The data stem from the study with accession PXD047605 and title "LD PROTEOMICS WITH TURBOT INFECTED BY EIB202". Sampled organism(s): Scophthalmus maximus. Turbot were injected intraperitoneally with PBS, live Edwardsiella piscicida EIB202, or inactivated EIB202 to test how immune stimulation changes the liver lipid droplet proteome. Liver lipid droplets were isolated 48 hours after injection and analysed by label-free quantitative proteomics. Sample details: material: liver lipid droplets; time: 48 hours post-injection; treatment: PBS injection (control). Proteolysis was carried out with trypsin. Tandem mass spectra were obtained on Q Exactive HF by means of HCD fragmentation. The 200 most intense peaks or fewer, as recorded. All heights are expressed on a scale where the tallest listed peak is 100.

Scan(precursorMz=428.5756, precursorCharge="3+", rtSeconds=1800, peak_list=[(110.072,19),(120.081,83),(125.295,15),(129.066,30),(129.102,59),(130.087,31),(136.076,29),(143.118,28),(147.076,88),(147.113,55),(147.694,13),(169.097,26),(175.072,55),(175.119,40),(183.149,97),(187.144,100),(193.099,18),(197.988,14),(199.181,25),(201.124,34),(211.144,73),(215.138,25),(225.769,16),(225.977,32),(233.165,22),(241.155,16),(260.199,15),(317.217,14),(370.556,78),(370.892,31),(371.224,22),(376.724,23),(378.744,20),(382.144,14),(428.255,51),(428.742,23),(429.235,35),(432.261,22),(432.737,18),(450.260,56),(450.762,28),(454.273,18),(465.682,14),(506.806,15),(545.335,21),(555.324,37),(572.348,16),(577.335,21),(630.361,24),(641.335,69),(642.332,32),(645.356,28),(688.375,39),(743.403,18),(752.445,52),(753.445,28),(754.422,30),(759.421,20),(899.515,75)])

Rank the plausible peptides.
SSPLFGQLHAVK, probability 99%

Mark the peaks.
110.072 = imm H, 120.081 = imm F, 129.102 = y1-H2O, 130.087 = y1-NH3, 147.076 = a2, 147.113 = y1, 175.072 = b2, 317.217 = y3, 370.556 = y10+++, 370.892 = y10+++ isotope, 371.224 = y10+++ 2nd isotope, 376.724 = y7++, 450.260 = y8++, 450.762 = y8++ isotope, 454.273 = y4, 506.806 = y9++, 555.324 = y10++, 752.445 = y7, 753.445 = y7 isotope, 899.515 = y8